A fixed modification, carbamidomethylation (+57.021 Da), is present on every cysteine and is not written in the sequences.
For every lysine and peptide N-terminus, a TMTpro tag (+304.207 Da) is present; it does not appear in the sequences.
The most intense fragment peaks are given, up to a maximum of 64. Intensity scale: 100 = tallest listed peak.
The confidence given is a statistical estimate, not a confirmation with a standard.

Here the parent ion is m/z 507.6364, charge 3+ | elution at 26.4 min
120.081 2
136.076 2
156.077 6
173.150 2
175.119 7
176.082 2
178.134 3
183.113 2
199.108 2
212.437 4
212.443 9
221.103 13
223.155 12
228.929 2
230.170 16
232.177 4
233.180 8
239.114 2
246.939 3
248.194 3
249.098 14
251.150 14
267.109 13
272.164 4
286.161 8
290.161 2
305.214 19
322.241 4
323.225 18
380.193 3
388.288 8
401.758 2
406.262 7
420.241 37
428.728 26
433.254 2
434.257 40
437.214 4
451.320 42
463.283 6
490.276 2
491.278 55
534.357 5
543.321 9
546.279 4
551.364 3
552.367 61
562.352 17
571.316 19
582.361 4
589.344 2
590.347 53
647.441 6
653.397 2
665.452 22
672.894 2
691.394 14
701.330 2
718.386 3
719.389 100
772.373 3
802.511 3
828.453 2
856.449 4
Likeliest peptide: DAVEHLTK (confidence 99%)
Modified residues: only the fixed ones; Chemical formula: C55[13C]14H115N13[15N]4O20; Precursor error: +1.2 ppm; Precursor neutral mass: 1519.887 Da
Ion assignments: 223.155 HL-CO internal; 239.114 EH-CO internal; 249.098 EH-H2O internal; 251.150 HL internal; 267.109 EH internal; 305.214 whole tag; 380.193 EHL internal; 401.758 y4++; 420.241 b1; 428.728 b5++; 437.214 AVEH internal; 451.320 y1; 463.283 a2; 491.278 b2; 534.357 y2-H2O; 552.367 y2; 562.352 a3; 590.347 b3; 647.441 y3-H2O; 665.452 y3; 691.394 a4; 719.389 b4; 802.511 y4; 828.453 a5; 856.449 b5

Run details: Derived from Rattus norvegicus. Recorded for this sample: material: whole brain. Digestion enzyme: trypsin. Instrument used: Orbitrap Fusion. Fragmentation used: HCD.